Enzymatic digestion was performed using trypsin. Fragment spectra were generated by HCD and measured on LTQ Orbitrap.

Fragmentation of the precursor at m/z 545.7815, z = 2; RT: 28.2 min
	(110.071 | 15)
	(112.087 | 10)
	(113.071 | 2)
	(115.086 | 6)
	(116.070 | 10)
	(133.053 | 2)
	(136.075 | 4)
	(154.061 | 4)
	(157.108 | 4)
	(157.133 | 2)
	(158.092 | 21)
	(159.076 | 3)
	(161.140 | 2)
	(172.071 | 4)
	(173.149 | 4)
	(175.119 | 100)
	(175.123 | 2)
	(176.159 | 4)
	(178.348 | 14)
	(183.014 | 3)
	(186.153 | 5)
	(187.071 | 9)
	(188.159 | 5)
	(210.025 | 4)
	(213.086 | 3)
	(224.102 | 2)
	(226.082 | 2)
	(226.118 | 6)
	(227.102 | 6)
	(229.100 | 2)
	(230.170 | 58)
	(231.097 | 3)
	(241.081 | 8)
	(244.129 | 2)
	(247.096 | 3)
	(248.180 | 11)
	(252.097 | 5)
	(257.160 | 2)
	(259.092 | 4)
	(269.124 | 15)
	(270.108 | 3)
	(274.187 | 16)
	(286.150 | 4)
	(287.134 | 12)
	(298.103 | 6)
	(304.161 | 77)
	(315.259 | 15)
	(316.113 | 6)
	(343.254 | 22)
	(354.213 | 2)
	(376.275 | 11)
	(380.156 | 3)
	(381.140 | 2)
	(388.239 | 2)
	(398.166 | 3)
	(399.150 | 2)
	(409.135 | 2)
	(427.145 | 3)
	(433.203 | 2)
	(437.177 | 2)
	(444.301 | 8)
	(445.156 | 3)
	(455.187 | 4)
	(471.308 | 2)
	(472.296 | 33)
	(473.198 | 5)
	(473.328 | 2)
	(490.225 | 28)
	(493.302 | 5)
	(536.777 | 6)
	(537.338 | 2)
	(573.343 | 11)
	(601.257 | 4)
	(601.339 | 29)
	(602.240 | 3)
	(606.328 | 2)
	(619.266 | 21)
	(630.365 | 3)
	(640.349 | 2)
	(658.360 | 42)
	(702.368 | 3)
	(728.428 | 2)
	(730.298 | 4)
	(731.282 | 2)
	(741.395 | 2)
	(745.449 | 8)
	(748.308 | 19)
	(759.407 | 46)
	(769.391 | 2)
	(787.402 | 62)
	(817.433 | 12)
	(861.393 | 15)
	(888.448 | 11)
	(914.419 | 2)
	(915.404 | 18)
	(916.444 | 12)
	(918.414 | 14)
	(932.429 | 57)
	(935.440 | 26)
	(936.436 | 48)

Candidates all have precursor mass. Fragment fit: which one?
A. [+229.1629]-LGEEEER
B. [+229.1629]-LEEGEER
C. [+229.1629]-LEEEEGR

[+229.1629]-LEEGEER, option B. Matched ions (b and y): 8 for A, 12 for B and 8 for C.

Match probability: 99%
Peak annotations: imm R-NH3 112.087; y1-H2O 157.108; y1-NH3 158.092; internal EG-CO 159.076; y1 175.119; internal EG 187.071; intact tag 230.170; internal EE-CO 231.097; internal EE-H2O 241.081; internal EE 259.092; y2-H2O 286.150; y2-NH3 287.134; internal EEG-H2O 298.103; y2 304.161; a1 315.259; internal EEG 316.113; b1 343.254; y3 433.203; a2 444.301; internal EEGE 445.156; b2 472.296; y4-NH3 473.198; y4 490.225; p-H2O²⁺ 536.777; a3 573.343; y5-H2O 601.257; b3 601.339; y5-NH3 602.240; y5 619.266; a4 630.365; b4-H2O 640.349; b4 658.360; y6-H2O 730.298; y6-NH3 731.282; y6 748.308; a5 759.407; b5-H2O 769.391; b5 787.402; a6 888.448; b6 916.444